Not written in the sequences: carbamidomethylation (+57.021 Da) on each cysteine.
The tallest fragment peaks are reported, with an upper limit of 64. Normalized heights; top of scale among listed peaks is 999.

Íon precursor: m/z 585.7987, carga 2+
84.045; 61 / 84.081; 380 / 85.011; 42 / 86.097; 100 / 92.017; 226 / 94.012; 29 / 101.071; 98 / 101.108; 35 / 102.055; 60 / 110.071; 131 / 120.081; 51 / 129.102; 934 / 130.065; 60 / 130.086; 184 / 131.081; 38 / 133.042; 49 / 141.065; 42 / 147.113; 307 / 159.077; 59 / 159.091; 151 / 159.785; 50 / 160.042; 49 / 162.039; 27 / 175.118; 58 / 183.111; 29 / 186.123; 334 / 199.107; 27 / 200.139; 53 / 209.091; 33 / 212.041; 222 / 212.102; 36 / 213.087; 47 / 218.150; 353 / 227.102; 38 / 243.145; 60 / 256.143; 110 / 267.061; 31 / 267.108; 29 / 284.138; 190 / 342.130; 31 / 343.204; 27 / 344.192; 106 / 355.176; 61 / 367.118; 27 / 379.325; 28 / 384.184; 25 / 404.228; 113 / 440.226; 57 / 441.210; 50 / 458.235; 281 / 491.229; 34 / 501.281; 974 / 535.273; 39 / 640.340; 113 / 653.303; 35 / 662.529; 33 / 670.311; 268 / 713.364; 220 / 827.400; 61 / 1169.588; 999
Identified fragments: 147.113 -> y1 +K | 218.150 -> y2 +A | 404.228 -> y3 +W | 501.281 -> y4 +P | 713.364 -> y6 +PD | 827.400 -> y7 +N | 535.273 -> y10^2 +GGK | 159.077 -> b2 +TG | 344.192 -> b4 +GK | 458.235 -> b5 +N | 670.311 -> b7 +PD | 384.184 -> b8^2 +P | 129.102 -> y1-H2O | 130.086 -> y1-NH3 | 200.139 -> y2-H2O | 141.065 -> b2-H2O | 440.226 -> b5-H2O | 441.210 -> b5-NH3 | 131.081 -> a2 | 243.145 -> GGK internal | 355.176 -> PWA internal | 84.081 -> Imm-K-NH3 | 101.108 -> Imm-K | 159.091 -> Imm-W
Interpretation: TGGKNPDPWAK [0.99]
Elemental formula: C52H79N15O16; Calculated monoisotopic mass: 1169.5829 Da; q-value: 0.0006; Protein: Serotransferrin (TF, P02787); Location: 561-571; Observed mass: 1169.583 Da; Cleavage: one end was not made by the enzyme; Residues the ladder does not order: G3-K4, P6-D7

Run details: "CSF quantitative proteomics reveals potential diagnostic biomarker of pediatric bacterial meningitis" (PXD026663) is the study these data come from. Biological source: Homo sapiens. Conditions of this sample: material: cerebrospinal fluid. Cleavage enzyme: trypsin. The mass spectrometer used for acquisition was Q Exactive. These are deconvoluted peaks, so an ion of higher charge, the precursor included, can appear at its 1+ m/z.